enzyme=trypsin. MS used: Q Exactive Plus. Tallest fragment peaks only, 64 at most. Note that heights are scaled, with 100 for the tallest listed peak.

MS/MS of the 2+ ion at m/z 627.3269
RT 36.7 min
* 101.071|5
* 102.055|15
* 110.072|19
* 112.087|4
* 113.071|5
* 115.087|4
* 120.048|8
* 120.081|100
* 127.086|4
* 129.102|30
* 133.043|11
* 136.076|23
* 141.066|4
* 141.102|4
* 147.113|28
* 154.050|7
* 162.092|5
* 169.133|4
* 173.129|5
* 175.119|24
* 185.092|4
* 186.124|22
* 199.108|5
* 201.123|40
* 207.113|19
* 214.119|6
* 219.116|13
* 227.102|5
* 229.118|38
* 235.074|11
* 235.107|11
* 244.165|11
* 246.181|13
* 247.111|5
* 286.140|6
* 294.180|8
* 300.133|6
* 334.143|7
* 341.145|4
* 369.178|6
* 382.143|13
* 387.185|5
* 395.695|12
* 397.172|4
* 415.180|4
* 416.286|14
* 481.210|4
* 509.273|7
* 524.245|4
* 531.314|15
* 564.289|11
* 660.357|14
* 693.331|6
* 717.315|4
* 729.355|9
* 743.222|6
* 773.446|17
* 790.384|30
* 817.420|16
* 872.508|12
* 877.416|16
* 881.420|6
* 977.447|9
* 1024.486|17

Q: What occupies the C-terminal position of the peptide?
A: Lysine (K).

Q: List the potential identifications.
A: FSM[+15.9949]VIEN[+0.9840]GIVK
Estimated probability: 99%

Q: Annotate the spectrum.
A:
| m/z | ion |
|---|---|
| 147.113 | y1 |
| 246.181 | y2 |
| 416.286 | y4 |
| 531.314 | y5 |
| 660.357 | y6 |
| 773.446 | y7 |
| 872.508 | y8 |
| 235.107 | b2 |
| 382.143 | b3 |
| 481.210 | b4 |
| 129.102 | y1-H2O |
| 207.113 | a2 |
| 286.140 | internal N[+0.9840]GI |
| 334.143 | internal SM[+15.9949]V |
| 415.180 | internal IEN[+0.9840]G |
| 102.055 | immonium E |
| 120.081 | immonium F |

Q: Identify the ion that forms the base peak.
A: The signal at m/z 120.081 is annotated immonium F: the immonium ion of phenylalanine.

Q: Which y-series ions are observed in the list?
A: y1, y2, y4, y5, y6, y7 and y8.